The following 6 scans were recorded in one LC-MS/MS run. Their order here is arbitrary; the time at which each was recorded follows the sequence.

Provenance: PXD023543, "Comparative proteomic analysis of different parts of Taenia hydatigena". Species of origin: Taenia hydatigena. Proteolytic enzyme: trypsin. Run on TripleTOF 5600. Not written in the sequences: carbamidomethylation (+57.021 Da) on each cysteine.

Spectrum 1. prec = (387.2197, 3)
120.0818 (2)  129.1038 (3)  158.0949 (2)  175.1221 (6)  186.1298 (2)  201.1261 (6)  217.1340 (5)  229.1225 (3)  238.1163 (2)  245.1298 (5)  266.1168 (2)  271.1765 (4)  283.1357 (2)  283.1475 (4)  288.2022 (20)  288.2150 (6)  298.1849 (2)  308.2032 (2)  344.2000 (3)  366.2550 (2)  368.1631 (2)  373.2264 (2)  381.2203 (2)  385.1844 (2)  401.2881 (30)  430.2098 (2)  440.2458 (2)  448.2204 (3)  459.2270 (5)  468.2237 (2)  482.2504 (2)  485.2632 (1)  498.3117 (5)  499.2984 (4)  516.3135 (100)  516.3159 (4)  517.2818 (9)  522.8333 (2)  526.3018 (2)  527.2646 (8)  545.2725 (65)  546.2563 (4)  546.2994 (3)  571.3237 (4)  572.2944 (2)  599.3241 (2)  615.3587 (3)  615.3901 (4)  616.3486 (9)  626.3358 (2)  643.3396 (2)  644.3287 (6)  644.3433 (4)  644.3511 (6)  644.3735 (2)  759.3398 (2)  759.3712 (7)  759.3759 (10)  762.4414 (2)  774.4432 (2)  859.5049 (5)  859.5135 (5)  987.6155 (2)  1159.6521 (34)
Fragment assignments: 120.08 is immonium F, 158.09 is y1-NH3, 175.12 is y1, 217.13 is internal PF-CO, 245.13 is internal PF, 271.18 is y2-NH3, 283.14 is b3-H2O, 288.20 is y2, 344.20 is internal PFV, 373.23 is internal KPF, 381.22 is precursor-H2O 3+, 401.29 is y3, 459.23 is internal PFVD, 498.31 is y4-H2O, 516.31 is y4, 517.28 is a5, 527.26 is b5-H2O, 545.27 is b5, 615.39 is y5, 616.35 is a6, 626.34 is b6-H2O, 644.34 is b6, 759.37 is b7, 762.44 is y6, 859.50 is y7, 987.62 is y8, 1159.65 is precursor
Best hit: DGKPFVDILR
Posterior probability: 99%
Elution time: 26.1 minutes

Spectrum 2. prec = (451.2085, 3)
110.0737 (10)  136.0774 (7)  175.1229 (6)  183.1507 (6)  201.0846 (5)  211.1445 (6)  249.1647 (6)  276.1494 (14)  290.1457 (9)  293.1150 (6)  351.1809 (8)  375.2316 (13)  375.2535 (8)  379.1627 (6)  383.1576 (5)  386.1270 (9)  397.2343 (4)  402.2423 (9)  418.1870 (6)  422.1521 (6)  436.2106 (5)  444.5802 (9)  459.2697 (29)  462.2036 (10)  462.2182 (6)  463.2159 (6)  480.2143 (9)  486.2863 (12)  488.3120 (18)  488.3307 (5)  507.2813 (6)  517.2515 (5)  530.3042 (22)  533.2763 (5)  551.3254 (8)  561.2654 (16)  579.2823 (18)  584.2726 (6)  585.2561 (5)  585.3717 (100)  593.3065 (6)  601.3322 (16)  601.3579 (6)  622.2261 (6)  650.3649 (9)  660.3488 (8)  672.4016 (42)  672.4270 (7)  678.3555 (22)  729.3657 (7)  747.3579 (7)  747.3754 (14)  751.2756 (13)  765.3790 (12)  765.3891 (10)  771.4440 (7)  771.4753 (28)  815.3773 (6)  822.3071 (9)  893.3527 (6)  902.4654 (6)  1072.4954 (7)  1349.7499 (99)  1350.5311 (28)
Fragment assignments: 136.08 is immonium Y, 293.12 is b2, 402.24 is y3, 422.15 is b3, 459.27 is y4, 530.30 is y5, 601.33 is y6, 622.23 is b5, 751.28 is b6, 822.31 is b7, 893.35 is b8
Best hit: YEEEAEAAGNLR
Posterior probability: 99%
Elution time: 10.4 minutes

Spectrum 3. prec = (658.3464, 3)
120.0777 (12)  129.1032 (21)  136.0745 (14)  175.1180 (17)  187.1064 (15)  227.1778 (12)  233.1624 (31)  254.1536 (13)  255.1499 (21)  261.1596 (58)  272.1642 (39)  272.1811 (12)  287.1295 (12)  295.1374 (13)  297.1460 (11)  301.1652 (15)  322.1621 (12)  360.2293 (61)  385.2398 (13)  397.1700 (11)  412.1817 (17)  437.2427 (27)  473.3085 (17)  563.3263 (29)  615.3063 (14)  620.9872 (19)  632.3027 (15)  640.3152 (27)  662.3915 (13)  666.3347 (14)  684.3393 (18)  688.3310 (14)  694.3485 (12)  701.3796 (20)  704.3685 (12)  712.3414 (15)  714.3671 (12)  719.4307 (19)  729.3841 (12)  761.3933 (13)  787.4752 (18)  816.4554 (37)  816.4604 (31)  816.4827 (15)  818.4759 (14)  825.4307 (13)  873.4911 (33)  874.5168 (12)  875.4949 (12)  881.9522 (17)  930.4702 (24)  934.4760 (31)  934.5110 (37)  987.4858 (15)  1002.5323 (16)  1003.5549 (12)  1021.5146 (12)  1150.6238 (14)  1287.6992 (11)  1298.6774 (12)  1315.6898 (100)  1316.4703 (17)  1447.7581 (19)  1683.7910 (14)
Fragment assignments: 136.07 is immonium Y, 175.12 is y1, 255.15 is y2-NH3, 437.24 is y8 2+, 563.33 is y4, 662.39 is y5, 719.43 is y6, 816.48 is y7, 873.49 is y8, 881.95 is y15 2+, 930.47 is y16 2+, 1002.53 is y9
Best hit: IPGEQWLFEGPGVYKPR
Posterior probability: 99%
Elution time: 32.1 minutes

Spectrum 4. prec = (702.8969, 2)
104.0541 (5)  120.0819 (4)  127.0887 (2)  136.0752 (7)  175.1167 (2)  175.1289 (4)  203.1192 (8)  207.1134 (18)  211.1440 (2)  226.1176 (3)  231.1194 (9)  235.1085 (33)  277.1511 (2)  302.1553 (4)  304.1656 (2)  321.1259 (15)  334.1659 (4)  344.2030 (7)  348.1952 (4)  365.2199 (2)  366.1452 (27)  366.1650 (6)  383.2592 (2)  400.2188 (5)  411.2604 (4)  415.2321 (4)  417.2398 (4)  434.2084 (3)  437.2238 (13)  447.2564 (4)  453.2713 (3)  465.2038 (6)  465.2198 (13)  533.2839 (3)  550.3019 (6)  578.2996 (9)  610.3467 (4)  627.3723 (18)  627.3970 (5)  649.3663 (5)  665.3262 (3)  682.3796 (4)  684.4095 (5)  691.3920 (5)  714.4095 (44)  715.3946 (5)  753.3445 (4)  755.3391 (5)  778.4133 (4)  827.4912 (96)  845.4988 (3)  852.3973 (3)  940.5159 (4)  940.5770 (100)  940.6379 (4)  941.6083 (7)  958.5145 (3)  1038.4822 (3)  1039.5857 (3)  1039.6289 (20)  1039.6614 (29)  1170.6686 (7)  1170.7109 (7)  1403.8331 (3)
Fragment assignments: 104.05 is immonium M, 136.08 is immonium Y, 175.12 is y1, 207.11 is a2, 211.14 is internal PI, 235.11 is b2, 304.17 is y2, 366.15 is b3, 400.22 is y3-NH3, 411.26 is internal IISP, 415.23 is internal AMVI, 417.24 is y3, 453.27 is internal PILE, 465.22 is b4, 550.30 is a5, 578.30 is b5, 610.35 is y5-NH3, 627.37 is y5, 691.39 is b6, 714.41 is y6, 778.41 is b7, 827.49 is y7, 940.58 is y8, 1039.66 is y9, 1170.71 is y10
Best hit: YAMVIISPILER
Posterior probability: 99%
Elution time: 36.2 minutes

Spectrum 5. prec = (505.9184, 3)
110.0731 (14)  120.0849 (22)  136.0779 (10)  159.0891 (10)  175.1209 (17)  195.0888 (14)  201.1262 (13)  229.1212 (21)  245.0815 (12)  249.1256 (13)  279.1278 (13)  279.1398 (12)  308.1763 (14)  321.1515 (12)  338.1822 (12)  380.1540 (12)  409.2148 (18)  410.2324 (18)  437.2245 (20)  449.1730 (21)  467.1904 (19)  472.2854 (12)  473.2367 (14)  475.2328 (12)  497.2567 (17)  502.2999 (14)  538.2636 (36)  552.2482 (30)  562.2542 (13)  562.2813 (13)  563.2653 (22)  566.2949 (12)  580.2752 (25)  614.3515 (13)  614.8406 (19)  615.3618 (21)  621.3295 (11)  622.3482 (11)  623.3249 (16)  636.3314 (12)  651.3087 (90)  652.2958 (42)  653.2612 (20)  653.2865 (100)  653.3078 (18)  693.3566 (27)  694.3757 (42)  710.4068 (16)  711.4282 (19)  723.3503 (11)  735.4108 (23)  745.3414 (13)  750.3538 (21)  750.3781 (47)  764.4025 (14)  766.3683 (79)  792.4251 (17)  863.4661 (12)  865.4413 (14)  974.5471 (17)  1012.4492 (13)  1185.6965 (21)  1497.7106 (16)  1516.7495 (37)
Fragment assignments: 110.07 is immonium H, 136.08 is immonium Y, 175.12 is y1, 195.09 is b2, 308.18 is b3, 321.15 is y2-NH3, 338.18 is y2, 409.21 is y3, 538.26 is y4, 552.25 is b5, 651.31 is b6, 653.29 is y5, 750.38 is b7, 766.37 is y6, 863.47 is b8, 865.44 is y7
Best hit: GHIEDVVIDEAYR
Posterior probability: 99%
Elution time: 20.6 minutes

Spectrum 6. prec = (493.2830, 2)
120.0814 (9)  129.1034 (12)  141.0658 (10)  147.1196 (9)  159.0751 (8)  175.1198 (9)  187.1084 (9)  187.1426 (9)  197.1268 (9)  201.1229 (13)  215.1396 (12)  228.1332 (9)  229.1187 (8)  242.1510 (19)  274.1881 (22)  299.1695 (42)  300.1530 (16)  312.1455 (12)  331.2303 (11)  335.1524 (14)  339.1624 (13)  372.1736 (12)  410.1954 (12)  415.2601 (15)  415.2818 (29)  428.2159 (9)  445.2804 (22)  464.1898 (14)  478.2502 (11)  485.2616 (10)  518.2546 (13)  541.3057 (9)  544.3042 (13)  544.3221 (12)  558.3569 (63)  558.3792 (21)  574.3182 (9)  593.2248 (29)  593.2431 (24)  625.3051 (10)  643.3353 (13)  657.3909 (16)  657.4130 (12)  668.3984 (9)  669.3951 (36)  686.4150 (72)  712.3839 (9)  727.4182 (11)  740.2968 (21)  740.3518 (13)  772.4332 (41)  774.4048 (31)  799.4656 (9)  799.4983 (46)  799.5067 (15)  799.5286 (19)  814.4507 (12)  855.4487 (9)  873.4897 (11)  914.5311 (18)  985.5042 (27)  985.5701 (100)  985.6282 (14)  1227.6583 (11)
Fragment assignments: 129.10 is y1-H2O, 159.08 is a2, 299.17 is internal INA, 300.15 is b3, 331.23 is y3, 410.20 is b4-H2O, 428.22 is b4, 445.28 is y4, 541.31 is b5, 558.36 is y5, 669.40 is y6-NH3, 686.42 is y6, 799.51 is y7, 914.53 is y8, 985.57 is precursor
Best hit: ADLQINALK
Posterior probability: 90%
Elution time: 17.4 minutes